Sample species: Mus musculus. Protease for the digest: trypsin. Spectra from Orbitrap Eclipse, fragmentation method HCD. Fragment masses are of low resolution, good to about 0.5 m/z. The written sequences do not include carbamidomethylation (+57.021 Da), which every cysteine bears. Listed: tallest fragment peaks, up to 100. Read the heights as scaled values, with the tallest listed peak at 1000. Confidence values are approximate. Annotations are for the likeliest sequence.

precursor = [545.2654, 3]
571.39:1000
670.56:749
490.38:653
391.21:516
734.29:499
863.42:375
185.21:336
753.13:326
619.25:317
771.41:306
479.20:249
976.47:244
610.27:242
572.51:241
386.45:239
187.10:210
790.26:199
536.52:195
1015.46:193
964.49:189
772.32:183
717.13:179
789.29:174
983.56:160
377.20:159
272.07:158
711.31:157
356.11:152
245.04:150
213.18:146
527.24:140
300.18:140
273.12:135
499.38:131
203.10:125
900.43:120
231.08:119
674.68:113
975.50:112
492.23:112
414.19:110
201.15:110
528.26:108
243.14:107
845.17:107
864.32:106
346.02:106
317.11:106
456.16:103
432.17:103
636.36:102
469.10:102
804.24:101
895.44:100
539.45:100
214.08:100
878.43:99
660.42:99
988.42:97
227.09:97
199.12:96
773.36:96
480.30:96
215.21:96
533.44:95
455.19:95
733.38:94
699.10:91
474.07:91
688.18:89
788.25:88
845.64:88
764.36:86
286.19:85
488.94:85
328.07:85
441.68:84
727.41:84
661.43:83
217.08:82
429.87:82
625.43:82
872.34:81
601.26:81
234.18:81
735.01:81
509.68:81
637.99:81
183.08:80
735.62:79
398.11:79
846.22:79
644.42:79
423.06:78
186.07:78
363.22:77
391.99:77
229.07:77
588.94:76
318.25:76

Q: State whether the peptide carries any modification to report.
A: No, there is none to report.

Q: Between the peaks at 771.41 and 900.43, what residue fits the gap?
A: Gap of 129.02 observed, consistent with residue mass 129.04 for glutamate (E).

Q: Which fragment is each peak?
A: 391.21 (y3 +SER), 490.38 (y4 +V), 619.25 (y5 +E), 734.29 (y6 +D), 863.42 (y7 +E), 432.17 (y7²⁺), 964.49 (y8 +T), 456.16 (b3 +RLW), 571.39 (b4 +D), 670.56 (b5 +V), 771.41 (b6 +T), 386.45 (b6²⁺), 900.43 (b7 +E), 1015.46 (b8 +D), 286.19 (b4²⁺ or y2-H2O), 539.45 (p-H2O³⁺), 572.51 (b4 M+1), 772.32 (b6 M+1), 864.32 (y7 M+1)

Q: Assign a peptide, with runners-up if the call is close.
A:
1. RLWDVTEDEVSER (prob. 99%)

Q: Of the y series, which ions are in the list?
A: y3, y4, y5, y6, y7 and y8.

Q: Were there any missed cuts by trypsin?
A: 1 left uncut: after R1.